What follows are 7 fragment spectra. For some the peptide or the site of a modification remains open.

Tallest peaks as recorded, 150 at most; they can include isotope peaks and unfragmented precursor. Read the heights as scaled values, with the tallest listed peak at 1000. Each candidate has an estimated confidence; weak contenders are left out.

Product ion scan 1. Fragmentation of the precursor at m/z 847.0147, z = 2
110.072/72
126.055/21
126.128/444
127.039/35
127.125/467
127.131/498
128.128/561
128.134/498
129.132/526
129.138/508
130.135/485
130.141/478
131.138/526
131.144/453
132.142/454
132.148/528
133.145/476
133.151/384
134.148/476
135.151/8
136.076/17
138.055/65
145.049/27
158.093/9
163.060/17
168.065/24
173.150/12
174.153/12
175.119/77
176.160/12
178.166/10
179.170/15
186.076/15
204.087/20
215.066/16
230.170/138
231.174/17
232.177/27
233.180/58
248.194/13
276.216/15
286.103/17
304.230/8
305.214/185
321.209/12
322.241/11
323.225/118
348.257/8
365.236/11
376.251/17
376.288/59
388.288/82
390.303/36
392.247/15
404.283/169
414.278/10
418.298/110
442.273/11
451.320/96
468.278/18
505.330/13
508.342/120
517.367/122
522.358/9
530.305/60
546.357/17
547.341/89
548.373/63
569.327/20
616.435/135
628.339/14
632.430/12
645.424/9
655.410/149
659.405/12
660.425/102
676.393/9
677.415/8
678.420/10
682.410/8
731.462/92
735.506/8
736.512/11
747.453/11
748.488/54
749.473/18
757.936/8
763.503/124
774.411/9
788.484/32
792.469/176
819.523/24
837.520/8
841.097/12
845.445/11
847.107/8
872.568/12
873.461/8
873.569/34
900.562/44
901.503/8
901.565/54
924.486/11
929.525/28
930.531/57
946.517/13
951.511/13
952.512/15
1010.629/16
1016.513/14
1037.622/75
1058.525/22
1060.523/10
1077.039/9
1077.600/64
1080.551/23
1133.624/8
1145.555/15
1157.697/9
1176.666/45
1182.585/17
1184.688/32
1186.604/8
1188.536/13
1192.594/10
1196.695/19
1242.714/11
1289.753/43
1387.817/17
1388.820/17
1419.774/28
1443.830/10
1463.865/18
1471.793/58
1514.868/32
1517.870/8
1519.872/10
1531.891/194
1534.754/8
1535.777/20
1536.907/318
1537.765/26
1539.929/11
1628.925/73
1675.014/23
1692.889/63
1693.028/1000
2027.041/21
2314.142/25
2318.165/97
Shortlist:
1) [TMTpro]-VIVFHHFGK[TMTpro] via the M+1 peak, probability 99%
Modified residues: a TMTpro tag on the N-terminus and a TMTpro tag on K9 | Intensity explained: 68% | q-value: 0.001 | Organism: Python bivittatus
Fragment annotation:
| m/z | ion |
|---|---|
| 110.072 | immonium H |
| 126.128 | reporter ion |
| 127.125 | reporter ion |
| 127.131 | reporter ion |
| 128.128 | reporter ion |
| 128.134 | reporter ion |
| 129.132 | reporter ion |
| 129.138 | reporter ion |
| 130.135 | reporter ion |
| 130.141 | reporter ion |
| 131.138 | reporter ion |
| 131.144 | reporter ion |
| 132.142 | reporter ion |
| 132.148 | reporter ion |
| 133.145 | reporter ion |
| 133.151 | reporter ion |
| 134.148 | reporter ion |
| 135.151 | reporter ion |
| 305.214 | whole tag |
| 376.288 | a(1) |
| 404.283 | b(1) |
| 451.320 | y(1) |
| 508.342 | y(2) |
| 517.367 | b(2) |
| 616.435 | b(3) |
| 655.410 | y(3) |
| 735.506 | a(4) |
| 736.512 | a(4) 13C |
| 763.503 | b(4) |
| 792.469 | y(4) |
| 872.568 | a(5) |
| 873.569 | a(5) 13C |
| 900.562 | b(5) |
| 901.565 | b(5) 13C |
| 929.525 | y(5) |
| 930.531 | y(5) 13C |
| 1037.622 | b(6) |
| 1184.688 | b(7) |

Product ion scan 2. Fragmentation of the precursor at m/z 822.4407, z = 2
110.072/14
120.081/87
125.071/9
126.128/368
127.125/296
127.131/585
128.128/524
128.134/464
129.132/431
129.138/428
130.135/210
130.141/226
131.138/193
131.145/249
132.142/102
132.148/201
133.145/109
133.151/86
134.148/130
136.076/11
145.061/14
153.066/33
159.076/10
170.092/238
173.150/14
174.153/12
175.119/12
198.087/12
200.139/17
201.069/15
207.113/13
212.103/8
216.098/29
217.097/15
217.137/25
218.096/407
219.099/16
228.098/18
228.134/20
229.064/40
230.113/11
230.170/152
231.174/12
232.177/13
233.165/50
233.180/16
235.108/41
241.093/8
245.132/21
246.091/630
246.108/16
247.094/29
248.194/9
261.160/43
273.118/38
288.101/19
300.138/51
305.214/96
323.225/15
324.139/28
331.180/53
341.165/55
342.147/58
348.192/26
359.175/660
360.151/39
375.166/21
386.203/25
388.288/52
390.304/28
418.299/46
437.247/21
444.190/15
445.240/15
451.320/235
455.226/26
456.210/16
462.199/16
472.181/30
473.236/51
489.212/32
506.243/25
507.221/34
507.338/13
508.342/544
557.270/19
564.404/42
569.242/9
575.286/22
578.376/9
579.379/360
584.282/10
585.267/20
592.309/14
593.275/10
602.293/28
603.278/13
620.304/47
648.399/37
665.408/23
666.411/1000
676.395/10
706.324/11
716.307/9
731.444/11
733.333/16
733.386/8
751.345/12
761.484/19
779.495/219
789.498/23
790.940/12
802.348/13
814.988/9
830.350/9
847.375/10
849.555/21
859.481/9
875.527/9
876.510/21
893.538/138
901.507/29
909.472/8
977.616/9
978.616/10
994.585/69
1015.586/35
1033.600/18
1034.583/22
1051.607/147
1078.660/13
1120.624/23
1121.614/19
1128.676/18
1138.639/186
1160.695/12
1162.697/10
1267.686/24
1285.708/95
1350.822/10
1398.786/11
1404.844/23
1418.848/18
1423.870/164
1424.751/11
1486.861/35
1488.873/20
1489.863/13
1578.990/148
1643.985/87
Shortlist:
1) NMLFSGTNISAGK[TMTpro], probability 99%
Modified residues: a TMTpro tag on K13 | Intensity explained: 83% | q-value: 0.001 | Organism: Python bivittatus
Fragment annotation:
| m/z | ion |
|---|---|
| 120.081 | immonium F |
| 126.128 | reporter ion |
| 127.125 | reporter ion |
| 127.131 | reporter ion |
| 128.128 | reporter ion |
| 128.134 | reporter ion |
| 129.132 | reporter ion |
| 129.138 | reporter ion |
| 130.135 | reporter ion |
| 130.141 | reporter ion |
| 131.138 | reporter ion |
| 131.145 | reporter ion |
| 132.142 | reporter ion |
| 132.148 | reporter ion |
| 133.145 | reporter ion |
| 133.151 | reporter ion |
| 134.148 | reporter ion |
| 145.061 | internal-SG |
| 159.076 | internal-GT |
| 198.087 | internal-TN-H2O |
| 200.139 | internal-NI-CO |
| 207.113 | internal-FS-CO |
| 216.098 | internal-TN |
| 217.097 | internal-FS-H2O |
| 217.137 | internal-ML-CO |
| 218.096 | a(2) |
| 219.099 | a(2) 13C |
| 228.098 | internal-SGT-H2O |
| 228.134 | internal-NI |
| 229.064 | b(2)-NH3 |
| 233.165 | internal-LF-CO |
| 235.108 | internal-FS |
| 245.132 | internal-ML |
| 246.091 | b(2) |
| 246.108 | internal-SGT |
| 247.094 | b(2) 13C |
| 261.160 | internal-LF |
| 273.118 | internal-GTN |
| 305.214 | whole tag |
| 331.180 | a(3) |
| 341.165 | b(3)-H2O |
| 342.147 | b(3)-NH3 |
| 348.192 | internal-LFS |
| 359.175 | b(3) |
| 360.151 | internal-SGTN |
| 386.203 | internal-GTNI |
| 451.320 | y(1) |
| 489.212 | b(4)-NH3 |
| 506.243 | b(4) |
| 508.342 | y(2) |
| 579.379 | y(3) |
| 593.275 | b(5) |
| 648.399 | y(4)-H2O |
| 666.411 | y(4) |
| 733.333 | b(7)-H2O |
| 751.345 | b(7) |
| 761.484 | y(5)-H2O |
| 779.495 | y(5) |
| 847.375 | b(8)-H2O |
| 875.527 | y(6)-H2O |
| 876.510 | y(6)-NH3 |
| 893.538 | y(6) |
| 994.585 | y(7) |
| 1033.600 | y(8)-H2O |
| 1034.583 | y(8)-NH3 |
| 1051.607 | y(8) |
| 1120.624 | y(9)-H2O |
| 1138.639 | y(9) |
| 1267.686 | y(10)-H2O |
| 1285.708 | y(10) |
| 1398.786 | y(11) |

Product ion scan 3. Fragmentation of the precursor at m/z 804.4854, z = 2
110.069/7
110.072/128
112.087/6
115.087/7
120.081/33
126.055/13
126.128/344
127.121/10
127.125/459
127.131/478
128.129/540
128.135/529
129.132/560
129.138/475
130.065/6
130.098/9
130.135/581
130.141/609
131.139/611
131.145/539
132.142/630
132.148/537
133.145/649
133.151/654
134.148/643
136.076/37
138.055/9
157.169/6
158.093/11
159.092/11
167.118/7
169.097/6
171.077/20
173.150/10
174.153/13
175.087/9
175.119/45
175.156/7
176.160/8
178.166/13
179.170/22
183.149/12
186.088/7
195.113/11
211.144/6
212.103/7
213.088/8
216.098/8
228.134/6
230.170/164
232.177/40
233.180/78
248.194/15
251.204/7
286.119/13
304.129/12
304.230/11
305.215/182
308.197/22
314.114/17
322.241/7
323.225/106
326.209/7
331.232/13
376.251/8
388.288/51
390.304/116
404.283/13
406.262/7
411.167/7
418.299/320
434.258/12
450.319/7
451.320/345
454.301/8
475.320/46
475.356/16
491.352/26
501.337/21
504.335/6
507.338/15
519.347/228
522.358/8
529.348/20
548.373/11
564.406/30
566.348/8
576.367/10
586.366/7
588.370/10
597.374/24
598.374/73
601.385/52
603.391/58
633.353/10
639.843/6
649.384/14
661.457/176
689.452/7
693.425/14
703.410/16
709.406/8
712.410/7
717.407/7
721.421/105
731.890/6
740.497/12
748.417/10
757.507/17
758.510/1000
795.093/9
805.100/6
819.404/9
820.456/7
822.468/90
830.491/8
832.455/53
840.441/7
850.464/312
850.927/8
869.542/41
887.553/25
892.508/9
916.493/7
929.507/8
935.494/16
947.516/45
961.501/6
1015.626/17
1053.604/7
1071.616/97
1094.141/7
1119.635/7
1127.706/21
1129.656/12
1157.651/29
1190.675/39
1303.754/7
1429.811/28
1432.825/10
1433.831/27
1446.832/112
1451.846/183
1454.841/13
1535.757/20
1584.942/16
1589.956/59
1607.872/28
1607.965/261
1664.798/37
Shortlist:
1) [TMTpro]-LTW[Oxidation]EPPIK[TMTpro], probability 90%
Modified residues: a TMTpro tag on the N-terminus, oxidation on W3 and a TMTpro tag on K8 | Intensity explained: 85% | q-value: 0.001 | Organism: Python bivittatus
Fragment annotation:
| m/z | ion |
|---|---|
| 126.128 | reporter ion |
| 127.121 | reporter ion |
| 127.125 | reporter ion |
| 127.131 | reporter ion |
| 128.129 | reporter ion |
| 128.135 | reporter ion |
| 129.132 | reporter ion |
| 129.138 | reporter ion |
| 130.135 | reporter ion |
| 130.141 | reporter ion |
| 131.139 | reporter ion |
| 131.145 | reporter ion |
| 132.142 | reporter ion |
| 132.148 | reporter ion |
| 133.145 | reporter ion |
| 133.151 | reporter ion |
| 134.148 | reporter ion |
| 159.092 | immonium W |
| 167.118 | internal-PP-CO |
| 183.149 | internal-PI-CO |
| 195.113 | internal-PP |
| 211.144 | internal-PI |
| 286.119 | internal-TW[Oxidation]-H2O |
| 304.129 | internal-TW[Oxidation] |
| 305.215 | whole tag |
| 308.197 | internal-PPI |
| 390.304 | a(1) |
| 418.299 | b(1) |
| 451.320 | y(1) |
| 491.352 | a(2) |
| 501.337 | b(2)-H2O |
| 519.347 | b(2) |
| 564.406 | y(2) |
| 661.457 | y(3) |
| 693.425 | a(3) |
| 703.410 | b(3)-H2O |
| 721.421 | b(3) |
| 740.497 | y(4)-H2O |
| 758.510 | y(4) |
| 822.468 | a(4) |
| 832.455 | b(4)-H2O |
| 850.464 | b(4) |
| 869.542 | y(5)-H2O |
| 887.553 | y(5) |
| 929.507 | b(5)-H2O |
| 947.516 | b(5) |
| 1071.616 | y(6)-H2O |
| 1129.656 | a(7) |
| 1157.651 | b(7) |
| 1190.675 | y(7) |
| 1607.965 | parent |

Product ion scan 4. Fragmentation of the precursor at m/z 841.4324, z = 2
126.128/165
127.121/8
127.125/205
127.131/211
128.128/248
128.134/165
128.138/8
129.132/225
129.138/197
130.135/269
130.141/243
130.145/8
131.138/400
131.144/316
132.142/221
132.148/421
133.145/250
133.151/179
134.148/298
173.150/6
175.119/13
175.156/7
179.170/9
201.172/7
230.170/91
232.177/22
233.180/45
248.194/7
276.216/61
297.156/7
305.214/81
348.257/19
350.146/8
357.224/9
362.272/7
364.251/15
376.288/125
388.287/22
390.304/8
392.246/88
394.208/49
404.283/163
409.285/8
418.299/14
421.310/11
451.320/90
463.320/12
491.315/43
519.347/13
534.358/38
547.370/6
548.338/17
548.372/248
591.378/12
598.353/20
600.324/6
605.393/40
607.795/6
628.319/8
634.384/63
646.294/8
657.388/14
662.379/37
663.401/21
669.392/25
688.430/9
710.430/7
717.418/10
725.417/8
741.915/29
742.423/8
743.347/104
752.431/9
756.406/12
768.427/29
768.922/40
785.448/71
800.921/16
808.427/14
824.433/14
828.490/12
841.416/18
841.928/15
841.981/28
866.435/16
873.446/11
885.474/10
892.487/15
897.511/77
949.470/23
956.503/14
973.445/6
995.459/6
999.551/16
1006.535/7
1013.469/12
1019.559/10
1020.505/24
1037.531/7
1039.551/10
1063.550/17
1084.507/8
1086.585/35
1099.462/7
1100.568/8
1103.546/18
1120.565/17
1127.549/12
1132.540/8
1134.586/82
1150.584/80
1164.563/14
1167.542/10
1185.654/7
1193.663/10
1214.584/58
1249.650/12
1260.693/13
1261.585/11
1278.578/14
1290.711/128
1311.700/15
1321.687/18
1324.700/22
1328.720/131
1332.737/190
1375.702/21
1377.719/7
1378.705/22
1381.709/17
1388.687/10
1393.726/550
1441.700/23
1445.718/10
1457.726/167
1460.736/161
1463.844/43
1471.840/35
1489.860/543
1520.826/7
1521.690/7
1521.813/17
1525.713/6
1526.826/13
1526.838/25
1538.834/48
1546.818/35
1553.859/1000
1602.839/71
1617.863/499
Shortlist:
1) [TMTpro]-VSGNM[Dioxidation]GMAM[Oxidation]K[TMTpro], probability 30%
2) [TMTpro]-VSGNMGM[Dioxidation]AM[Oxidation]K[TMTpro], probability 10%
3) other, probability 60%
Too few site-determining ions to place the modification firmly.
Fragment annotation under the best match:
| m/z | ion |
|---|---|
| 126.128 | reporter ion |
| 127.121 | reporter ion |
| 127.125 | reporter ion |
| 127.131 | reporter ion |
| 128.128 | reporter ion |
| 128.134 | reporter ion |
| 128.138 | reporter ion |
| 129.132 | reporter ion |
| 129.138 | reporter ion |
| 130.135 | reporter ion |
| 130.141 | reporter ion |
| 130.145 | reporter ion |
| 131.138 | reporter ion |
| 131.144 | reporter ion |
| 132.142 | reporter ion |
| 132.148 | reporter ion |
| 133.145 | reporter ion |
| 133.151 | reporter ion |
| 134.148 | reporter ion |
| 305.214 | whole tag |
| 376.288 | a(1) |
| 404.283 | b(1) |
| 451.320 | y(1) |
| 463.320 | a(2) |
| 491.315 | b(2) |
| 534.358 | y(2)-CH4SO |
| 548.338 | b(3) |
| 598.353 | y(2) |
| 605.393 | y(3)-CH4SO |
| 634.384 | a(4) |
| 662.379 | b(4) |
| 669.392 | y(3) |
| 995.459 | b(7)-H2O |
| 1013.469 | b(7) |
| 1084.507 | b(8) |
| 1127.549 | y(8)-CH4SO |
| 1167.542 | b(9)-CH4SO |
| 1214.584 | y(9)-CH4SO |
| 1278.578 | y(9) |

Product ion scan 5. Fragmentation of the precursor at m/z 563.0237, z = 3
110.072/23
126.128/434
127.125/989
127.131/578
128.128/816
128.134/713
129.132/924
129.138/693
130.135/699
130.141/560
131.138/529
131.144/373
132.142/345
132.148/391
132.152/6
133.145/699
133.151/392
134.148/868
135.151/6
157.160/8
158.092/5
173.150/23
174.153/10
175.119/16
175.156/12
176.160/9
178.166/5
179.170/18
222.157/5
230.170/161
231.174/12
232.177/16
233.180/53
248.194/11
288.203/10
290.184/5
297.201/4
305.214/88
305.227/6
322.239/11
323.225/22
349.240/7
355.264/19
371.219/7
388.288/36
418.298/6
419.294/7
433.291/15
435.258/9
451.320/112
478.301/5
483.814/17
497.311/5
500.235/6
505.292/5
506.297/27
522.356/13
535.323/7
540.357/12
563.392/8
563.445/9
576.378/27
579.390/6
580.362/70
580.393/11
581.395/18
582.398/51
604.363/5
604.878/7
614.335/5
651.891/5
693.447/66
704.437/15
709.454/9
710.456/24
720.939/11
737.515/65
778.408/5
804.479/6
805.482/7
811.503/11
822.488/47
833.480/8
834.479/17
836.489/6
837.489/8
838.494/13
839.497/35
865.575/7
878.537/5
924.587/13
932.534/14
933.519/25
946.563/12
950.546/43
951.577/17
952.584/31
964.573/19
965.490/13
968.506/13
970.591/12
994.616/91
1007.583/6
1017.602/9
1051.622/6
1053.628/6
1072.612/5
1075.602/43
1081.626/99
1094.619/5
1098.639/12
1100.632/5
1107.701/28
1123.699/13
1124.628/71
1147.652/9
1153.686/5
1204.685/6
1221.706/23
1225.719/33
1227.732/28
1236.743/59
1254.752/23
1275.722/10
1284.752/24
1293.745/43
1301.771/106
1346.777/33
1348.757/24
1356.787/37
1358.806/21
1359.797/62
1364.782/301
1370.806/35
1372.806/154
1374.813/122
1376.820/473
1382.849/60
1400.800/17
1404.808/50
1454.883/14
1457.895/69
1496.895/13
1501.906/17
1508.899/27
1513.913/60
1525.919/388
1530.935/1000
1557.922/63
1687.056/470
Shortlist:
1) IQVRLVRELEK[TMTpro], probability 35%
2) other, probability 65%
Fragment annotation:
| m/z | ion |
|---|---|
| 126.128 | reporter ion |
| 127.125 | reporter ion |
| 127.131 | reporter ion |
| 128.128 | reporter ion |
| 128.134 | reporter ion |
| 129.132 | reporter ion |
| 129.138 | reporter ion |
| 130.135 | reporter ion |
| 130.141 | reporter ion |
| 131.138 | reporter ion |
| 131.144 | reporter ion |
| 132.142 | reporter ion |
| 132.148 | reporter ion |
| 132.152 | reporter ion |
| 133.145 | reporter ion |
| 133.151 | reporter ion |
| 134.148 | reporter ion |
| 135.151 | reporter ion |
| 305.214 | whole tag |
| 433.291 | b(7)²⁺ |
| 451.320 | y(1) |
| 580.362 | y(2) |
| 693.447 | y(3) |
| 804.479 | y(4)-H2O |
| 822.488 | y(4) |
| 865.575 | b(7) |
| 994.616 | b(8) |
| 1107.701 | b(9) |
| 1236.743 | b(10) |
| 1687.056 | parent |

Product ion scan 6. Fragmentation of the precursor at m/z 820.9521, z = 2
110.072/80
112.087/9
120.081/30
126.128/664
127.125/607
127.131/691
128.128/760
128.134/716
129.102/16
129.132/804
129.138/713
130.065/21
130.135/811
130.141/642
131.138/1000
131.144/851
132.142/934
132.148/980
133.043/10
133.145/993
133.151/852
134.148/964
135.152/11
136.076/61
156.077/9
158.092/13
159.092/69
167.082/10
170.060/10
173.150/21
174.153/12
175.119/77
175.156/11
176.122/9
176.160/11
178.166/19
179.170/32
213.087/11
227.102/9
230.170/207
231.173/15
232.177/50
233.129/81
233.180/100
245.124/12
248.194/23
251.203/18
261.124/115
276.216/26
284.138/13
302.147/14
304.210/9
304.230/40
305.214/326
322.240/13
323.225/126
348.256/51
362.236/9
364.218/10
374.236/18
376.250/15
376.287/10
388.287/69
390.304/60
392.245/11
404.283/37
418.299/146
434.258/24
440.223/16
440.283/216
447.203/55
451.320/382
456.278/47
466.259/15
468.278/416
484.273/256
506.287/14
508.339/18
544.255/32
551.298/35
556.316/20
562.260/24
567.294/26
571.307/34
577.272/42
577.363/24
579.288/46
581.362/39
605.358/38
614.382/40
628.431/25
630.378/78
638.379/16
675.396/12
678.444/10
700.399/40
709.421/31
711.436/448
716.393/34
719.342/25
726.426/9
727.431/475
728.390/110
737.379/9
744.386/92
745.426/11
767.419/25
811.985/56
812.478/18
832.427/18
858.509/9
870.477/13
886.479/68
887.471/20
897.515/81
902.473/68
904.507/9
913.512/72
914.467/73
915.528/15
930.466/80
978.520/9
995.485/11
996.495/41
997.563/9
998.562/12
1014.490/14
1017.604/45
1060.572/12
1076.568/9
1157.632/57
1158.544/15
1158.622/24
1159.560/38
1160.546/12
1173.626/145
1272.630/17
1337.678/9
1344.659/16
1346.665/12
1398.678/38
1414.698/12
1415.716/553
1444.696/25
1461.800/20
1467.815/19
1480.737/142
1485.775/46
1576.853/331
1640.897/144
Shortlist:
1) [TMTpro]-YP[Oxidation]YWPYK[TMTpro], probability 30%
2) [TMTpro]-YPYWP[Oxidation]YK[TMTpro], probability 20%
3) other, probability 50%
Too few site-determining ions to place the modification firmly.
Fragment annotation under the best match:
| m/z | ion |
|---|---|
| 126.128 | reporter ion |
| 127.125 | reporter ion |
| 127.131 | reporter ion |
| 128.128 | reporter ion |
| 128.134 | reporter ion |
| 129.132 | reporter ion |
| 129.138 | reporter ion |
| 130.135 | reporter ion |
| 130.141 | reporter ion |
| 131.138 | reporter ion |
| 131.144 | reporter ion |
| 132.142 | reporter ion |
| 132.148 | reporter ion |
| 133.145 | reporter ion |
| 133.151 | reporter ion |
| 134.148 | reporter ion |
| 135.152 | reporter ion |
| 136.076 | immonium Y |
| 159.092 | immonium W |
| 305.214 | whole tag |
| 440.283 | a(1) |
| 447.203 | internal-YWP |
| 451.320 | y(1) |
| 468.278 | b(1) |
| 614.382 | y(2) |
| 711.436 | y(3) |
| 716.393 | a(3) |
| 744.386 | b(3) |
| 897.515 | y(4) |
| 902.473 | a(4) |
| 930.466 | b(4) |
| 1060.572 | y(5) |
| 1173.626 | y(6) |
| 1640.897 | parent |

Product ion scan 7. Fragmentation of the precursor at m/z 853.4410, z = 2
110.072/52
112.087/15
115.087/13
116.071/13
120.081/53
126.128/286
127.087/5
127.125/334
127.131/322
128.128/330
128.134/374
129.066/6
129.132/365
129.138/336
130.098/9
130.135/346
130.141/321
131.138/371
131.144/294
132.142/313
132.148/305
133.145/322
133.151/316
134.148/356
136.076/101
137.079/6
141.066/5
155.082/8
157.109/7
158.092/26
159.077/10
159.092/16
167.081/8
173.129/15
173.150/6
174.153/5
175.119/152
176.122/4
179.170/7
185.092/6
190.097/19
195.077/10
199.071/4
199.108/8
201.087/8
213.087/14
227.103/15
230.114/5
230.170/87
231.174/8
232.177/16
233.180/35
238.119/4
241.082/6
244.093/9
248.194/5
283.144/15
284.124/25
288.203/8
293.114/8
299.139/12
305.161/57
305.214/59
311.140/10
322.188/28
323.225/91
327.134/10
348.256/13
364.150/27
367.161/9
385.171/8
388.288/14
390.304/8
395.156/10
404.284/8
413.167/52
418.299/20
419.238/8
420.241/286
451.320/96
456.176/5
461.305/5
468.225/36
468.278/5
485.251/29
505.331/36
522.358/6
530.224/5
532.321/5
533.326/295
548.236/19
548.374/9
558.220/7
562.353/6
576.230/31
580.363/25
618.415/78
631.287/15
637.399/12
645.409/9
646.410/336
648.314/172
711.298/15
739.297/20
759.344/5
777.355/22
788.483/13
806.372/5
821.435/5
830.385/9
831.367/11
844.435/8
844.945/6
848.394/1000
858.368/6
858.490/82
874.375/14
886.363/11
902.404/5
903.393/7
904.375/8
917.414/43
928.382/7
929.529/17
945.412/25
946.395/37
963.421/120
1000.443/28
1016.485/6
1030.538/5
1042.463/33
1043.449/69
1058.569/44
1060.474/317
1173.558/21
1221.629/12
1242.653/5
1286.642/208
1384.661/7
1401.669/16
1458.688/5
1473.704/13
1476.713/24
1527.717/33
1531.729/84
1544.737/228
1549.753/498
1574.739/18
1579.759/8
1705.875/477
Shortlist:
1) [TMTpro]-DLIPN[Deamidated]AEYYFR, probability 99%
Modified residues: a TMTpro tag on the N-terminus and deamidation on N5 | Intensity explained: 84% | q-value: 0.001 | Organism: Python bivittatus
Fragment annotation:
| m/z | ion |
|---|---|
| 112.087 | immonium R-NH3 |
| 120.081 | immonium F |
| 126.128 | reporter ion |
| 127.125 | reporter ion |
| 127.131 | reporter ion |
| 128.128 | reporter ion |
| 128.134 | reporter ion |
| 129.132 | reporter ion |
| 129.138 | reporter ion |
| 130.135 | reporter ion |
| 130.141 | reporter ion |
| 131.138 | reporter ion |
| 131.144 | reporter ion |
| 132.142 | reporter ion |
| 132.148 | reporter ion |
| 133.145 | reporter ion |
| 133.151 | reporter ion |
| 134.148 | reporter ion |
| 136.076 | immonium Y |
| 137.079 | immonium Y 13C |
| 157.109 | y(1)-H2O |
| 158.092 | y(1)-NH3 |
| 175.119 | y(1) |
| 176.122 | y(1) 13C |
| 185.092 | internal-PN[Deamidated]-CO |
| 201.087 | internal-AE |
| 213.087 | internal-PN[Deamidated] |
| 283.144 | internal-YF-CO |
| 284.124 | internal-PN[Deamidated]A |
| 293.114 | internal-EY |
| 299.139 | internal-YY-CO |
| 305.161 | y(2)-NH3 |
| 305.214 | whole tag |
| 311.140 | internal-YF |
| 322.188 | y(2) |
| 327.134 | internal-YY |
| 364.150 | internal-AEY |
| 413.167 | internal-PN[Deamidated]AE |
| 420.241 | b(1) |
| 456.176 | internal-EYY |
| 468.225 | y(3)-NH3 |
| 485.251 | y(3) |
| 505.331 | a(2) |
| 533.326 | b(2) |
| 576.230 | internal-PN[Deamidated]AEY |
| 618.415 | a(3) |
| 631.287 | y(4)-NH3 |
| 646.410 | b(3) |
| 648.314 | y(4) |
| 739.297 | internal-PN[Deamidated]AEYY |
| 759.344 | y(5)-H2O |
| 777.355 | y(5) |
| 830.385 | y(6)-H2O |
| 831.367 | y(6)-NH3 |
| 844.435 | parent-H2O²⁺ |
| 848.394 | y(6) |
| 858.490 | b(5) |
| 929.529 | b(6) |
| 945.412 | y(7)-H2O |
| 946.395 | y(7)-NH3 |
| 963.421 | y(7) |
| 1042.463 | y(8)-H2O |
| 1043.449 | y(8)-NH3 |
| 1058.569 | b(7) |
| 1060.474 | y(8) |
| 1173.558 | y(9) |
| 1221.629 | b(8) |
| 1286.642 | y(10) |
| 1705.875 | parent |

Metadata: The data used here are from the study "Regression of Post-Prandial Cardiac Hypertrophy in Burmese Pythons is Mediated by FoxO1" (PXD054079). Sample from Python bivittatus. Protease: trypsin. The experiment used Q Exactive HF-X as its mass spectrometer. Fragment peaks have been charge-reduced to 1+ wherever their charge could be determined.